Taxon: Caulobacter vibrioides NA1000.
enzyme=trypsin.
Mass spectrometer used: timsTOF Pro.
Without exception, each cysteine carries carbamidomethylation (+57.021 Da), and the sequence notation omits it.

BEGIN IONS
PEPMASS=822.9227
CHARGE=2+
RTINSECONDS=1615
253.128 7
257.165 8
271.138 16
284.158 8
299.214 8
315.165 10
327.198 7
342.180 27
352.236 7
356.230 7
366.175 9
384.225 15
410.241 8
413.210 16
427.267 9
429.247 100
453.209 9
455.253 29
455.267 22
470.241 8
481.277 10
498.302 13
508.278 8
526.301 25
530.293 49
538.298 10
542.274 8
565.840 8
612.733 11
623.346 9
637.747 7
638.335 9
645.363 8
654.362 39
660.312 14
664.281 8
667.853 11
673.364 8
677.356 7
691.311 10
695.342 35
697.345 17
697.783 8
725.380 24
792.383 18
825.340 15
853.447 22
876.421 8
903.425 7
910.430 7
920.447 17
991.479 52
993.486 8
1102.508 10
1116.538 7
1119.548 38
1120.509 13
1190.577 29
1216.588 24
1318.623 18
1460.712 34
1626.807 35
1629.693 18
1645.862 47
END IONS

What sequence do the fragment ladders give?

The precursor ion at m/z 822.9227 carries charge 2+, so its neutral mass is 1643.831 Da.

The y ions, taken from the C-terminus, build up from water plus a proton (19.018):
y? 429.247: +410.229 = a gap of unknown composition
y? 530.293: +101.046 = T
y? 677.356: +147.063 = F
y? 792.383: +115.027 = D
y? 920.447: +128.064 = Q
y? 991.479: +71.032 = A
y? 1119.548: +128.069 = Q
y? 1190.577: +71.029 = A
y? 1318.623: +128.046 = possibly Q, or A + G (order not shown)
y? 1460.712: +142.089 = possibly A + A
What is left from the last y ion to MH+: 184.13 = possibly A + L/I (order not shown)

In the b series, reading runs from the N-terminus and begins at a proton (1.007):
b? 327.198: +326.191 = a gap of unknown composition
b? 384.225: +57.027 = G
b? 455.267: +71.042 = A
b? 526.301: +71.034 = A
b? 654.362: +128.061 = Q
b? 725.380: +71.018 = A
b? 853.447: +128.067 = Q
b? 1216.588: +363.141 = a gap of unknown composition
From the last b ion to the whole peptide (MH+, less water): 410.24 = a gap of unknown composition

Sequence with mass gaps: [184.13][142.089]GAAQAQDFT[410.229].

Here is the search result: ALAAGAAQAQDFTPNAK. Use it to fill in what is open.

184.13: AL, 184.121 by calculation
142.089: AA, 142.074 by calculation
410.229: PNAK, 410.228 by calculation
The whole peptide comes to 1643.827 Da, against 1643.831 measured.

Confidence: 99%
Annotated peaks: y4 at 429.247, y9 at 991.479, y5 at 530.293, b8 at 654.362, y10 at 1119.548, y14 2+ at 695.342, y15 at 1460.712, y11 at 1190.577, b7 at 526.301, b13 at 1216.588, b9 at 725.380, b6 at 455.267, b10 at 853.447, y13 at 1318.623, y7 at 792.383, y8 at 920.447, internal AAQ at 271.138, b5 at 384.225, a7 at 498.302, y3-NH3 at 315.165, y10-NH3 at 1102.508, a6 at 427.267, b7-H2O at 508.278, b4 at 327.198, a5 at 356.230, y8-NH3 at 903.425, y6 at 677.356